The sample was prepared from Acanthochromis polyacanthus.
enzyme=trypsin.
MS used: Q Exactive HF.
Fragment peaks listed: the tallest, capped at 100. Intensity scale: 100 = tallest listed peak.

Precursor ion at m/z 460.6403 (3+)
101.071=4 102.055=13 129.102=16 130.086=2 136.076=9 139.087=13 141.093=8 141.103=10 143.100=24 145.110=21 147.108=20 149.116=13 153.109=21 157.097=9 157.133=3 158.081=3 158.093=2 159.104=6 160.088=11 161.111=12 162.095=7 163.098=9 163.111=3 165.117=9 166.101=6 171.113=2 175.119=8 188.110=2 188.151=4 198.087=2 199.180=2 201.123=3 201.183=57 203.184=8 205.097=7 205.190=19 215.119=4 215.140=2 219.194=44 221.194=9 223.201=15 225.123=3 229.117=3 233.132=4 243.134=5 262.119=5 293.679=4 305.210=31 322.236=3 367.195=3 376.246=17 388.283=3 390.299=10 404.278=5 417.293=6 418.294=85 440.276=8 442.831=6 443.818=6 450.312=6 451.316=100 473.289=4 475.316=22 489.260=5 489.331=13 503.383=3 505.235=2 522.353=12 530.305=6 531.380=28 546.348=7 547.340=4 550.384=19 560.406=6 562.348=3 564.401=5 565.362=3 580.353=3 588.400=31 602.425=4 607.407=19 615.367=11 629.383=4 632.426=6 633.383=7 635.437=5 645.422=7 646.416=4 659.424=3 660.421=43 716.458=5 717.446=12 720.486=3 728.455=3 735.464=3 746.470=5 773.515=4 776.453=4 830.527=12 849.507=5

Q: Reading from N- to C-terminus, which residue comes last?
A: Lysine, K.

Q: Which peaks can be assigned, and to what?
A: y1 +K[iTRAQ8plex] (451.32); y2 +V (550.38); y3 +G (607.41); y4 +L (720.49); b1 +[iTRAQ8plex]-L (418.29); b2 +L (531.38); b3 +E (660.42); b4 +L (773.52); b5 +G (830.53); a1 (390.30); a2 (503.38); a3 (632.43); imm E (102.06); intact tag (305.21)

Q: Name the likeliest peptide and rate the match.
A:
#1 [iTRAQ8plex]-LLELGVK[iTRAQ8plex]: 0.99

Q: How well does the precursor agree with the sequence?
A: The m/z calculates to 460.6409, so the error is -1.3 ppm.